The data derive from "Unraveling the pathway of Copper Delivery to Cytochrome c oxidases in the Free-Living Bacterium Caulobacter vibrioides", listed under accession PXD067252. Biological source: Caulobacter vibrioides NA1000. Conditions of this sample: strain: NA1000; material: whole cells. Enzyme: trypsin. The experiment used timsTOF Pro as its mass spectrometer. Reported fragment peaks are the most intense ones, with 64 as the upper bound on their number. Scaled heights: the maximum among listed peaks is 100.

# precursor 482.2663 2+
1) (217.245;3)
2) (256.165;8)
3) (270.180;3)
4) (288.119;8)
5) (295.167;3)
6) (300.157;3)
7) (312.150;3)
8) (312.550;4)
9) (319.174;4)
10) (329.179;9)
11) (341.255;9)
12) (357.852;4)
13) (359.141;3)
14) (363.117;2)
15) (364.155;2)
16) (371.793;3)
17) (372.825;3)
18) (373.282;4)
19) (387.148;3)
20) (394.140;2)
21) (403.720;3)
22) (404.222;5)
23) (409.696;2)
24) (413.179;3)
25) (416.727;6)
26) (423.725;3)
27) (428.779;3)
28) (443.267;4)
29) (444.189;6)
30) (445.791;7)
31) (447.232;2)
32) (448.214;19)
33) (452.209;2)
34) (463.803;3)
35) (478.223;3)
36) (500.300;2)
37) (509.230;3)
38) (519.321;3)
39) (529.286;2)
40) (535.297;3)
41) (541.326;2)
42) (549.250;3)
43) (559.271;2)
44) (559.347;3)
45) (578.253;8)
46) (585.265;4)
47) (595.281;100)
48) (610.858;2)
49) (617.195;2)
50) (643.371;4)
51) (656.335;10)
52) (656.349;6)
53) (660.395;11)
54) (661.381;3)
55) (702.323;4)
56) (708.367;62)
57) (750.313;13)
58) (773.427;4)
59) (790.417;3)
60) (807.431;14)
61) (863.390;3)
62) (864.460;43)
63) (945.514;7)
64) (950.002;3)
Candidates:
  VGVLFESGR - 99%
Mods: none; Molecular formula: C43H70N12O13; Precursor error: -0.5 ppm; Protein: NADH-ubiquinone oxidoreductase subunit (CCNA_03718, A0A0H3CCA7); Residues: 78-86; Species: Caulobacter vibrioides; Observed mass: 962.518 Da; Peptide ends: one end was not made by the enzyme
Fragment assignments:
| m/z | ion |
|---|---|
| 319.174 | y3 |
| 448.214 | y4 |
| 595.281 | y5 |
| 708.367 | y6 |
| 807.431 | y7 |
| 404.222 | y7(2+) |
| 864.460 | y8 |
| 256.165 | b3 |
| 578.253 | y5-NH3 |
| 790.417 | y7-NH3 |
| 423.725 | y8-H2O(2+) |
| 270.180 | int. GVL |